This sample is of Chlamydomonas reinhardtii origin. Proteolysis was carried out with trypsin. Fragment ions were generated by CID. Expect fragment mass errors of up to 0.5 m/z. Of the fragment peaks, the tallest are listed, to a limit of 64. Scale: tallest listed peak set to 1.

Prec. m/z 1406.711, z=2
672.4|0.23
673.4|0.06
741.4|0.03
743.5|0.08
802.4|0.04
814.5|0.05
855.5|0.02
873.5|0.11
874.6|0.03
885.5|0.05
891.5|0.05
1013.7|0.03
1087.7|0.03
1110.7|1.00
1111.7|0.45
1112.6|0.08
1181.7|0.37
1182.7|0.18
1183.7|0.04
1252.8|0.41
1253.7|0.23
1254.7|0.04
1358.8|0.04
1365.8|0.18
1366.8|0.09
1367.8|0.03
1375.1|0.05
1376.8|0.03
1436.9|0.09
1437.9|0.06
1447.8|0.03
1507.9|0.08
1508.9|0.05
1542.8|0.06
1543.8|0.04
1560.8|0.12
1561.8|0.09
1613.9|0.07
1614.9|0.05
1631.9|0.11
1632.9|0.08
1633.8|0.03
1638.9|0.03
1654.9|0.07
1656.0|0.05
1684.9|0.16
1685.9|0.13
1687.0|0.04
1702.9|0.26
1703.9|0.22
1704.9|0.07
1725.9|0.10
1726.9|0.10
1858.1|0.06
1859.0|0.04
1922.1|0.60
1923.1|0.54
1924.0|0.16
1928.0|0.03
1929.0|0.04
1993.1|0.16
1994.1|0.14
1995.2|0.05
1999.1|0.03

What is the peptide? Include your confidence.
{"TFGVDASAAAPVAM(ox)AAIAAPGAAAAPAVEEK": "99%"}

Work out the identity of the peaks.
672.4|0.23 y6
673.4|0.06 y6 isotope
741.4|0.03 ?
743.5|0.08 y7
802.4|0.04 b9-H2O
814.5|0.05 y8
855.5|0.02 ?
873.5|0.11 b10-H2O
874.6|0.03 b10-H2O isotope
885.5|0.05 y9
891.5|0.05 b10
1013.7|0.03 y11
1087.7|0.03 b12
1110.7|1.00 y12
1111.7|0.45 y12 isotope
1112.6|0.08 ?
1181.7|0.37 y13
1182.7|0.18 y13 isotope
1183.7|0.04 ?
1252.8|0.41 y14
1253.7|0.23 y14 isotope
1254.7|0.04 ?
1358.8|0.04 b15-H2O
1365.8|0.18 y15
1366.8|0.09 y15 isotope
1367.8|0.03 ?
1375.1|0.05 ?
1376.8|0.03 b15
1436.9|0.09 y16
1437.9|0.06 y16 isotope
1447.8|0.03 b16
1507.9|0.08 y17
1508.9|0.05 y17 isotope
1542.8|0.06 b17-H2O
1543.8|0.04 b17-H2O isotope
1560.8|0.12 b17
1561.8|0.09 b17 isotope
1613.9|0.07 b18-H2O
1614.9|0.05 ?
1631.9|0.11 b18
1632.9|0.08 b18 isotope
1633.8|0.03 ?
1638.9|0.03 ?
1654.9|0.07 y18
1656.0|0.05 y18 isotope
1684.9|0.16 b19-H2O
1685.9|0.13 b19-H2O isotope
1687.0|0.04 ?
1702.9|0.26 b19
1703.9|0.22 b19 isotope
1704.9|0.07 ?
1725.9|0.10 y19
1726.9|0.10 y19 isotope
1858.1|0.06 ?
1859.0|0.04 ?
1922.1|0.60 y21
1923.1|0.54 y21 isotope
1924.0|0.16 ?
1928.0|0.03 b22
1929.0|0.04 b22 isotope
1993.1|0.16 y22
1994.1|0.14 y22 isotope
1995.2|0.05 ?
1999.1|0.03 b23

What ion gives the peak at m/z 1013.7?
The peak at m/z 1013.7 belongs to y11, i.e. the last 11 residues (GAAAAPAVEEK), charge 1+.

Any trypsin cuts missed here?
The peptide contains none.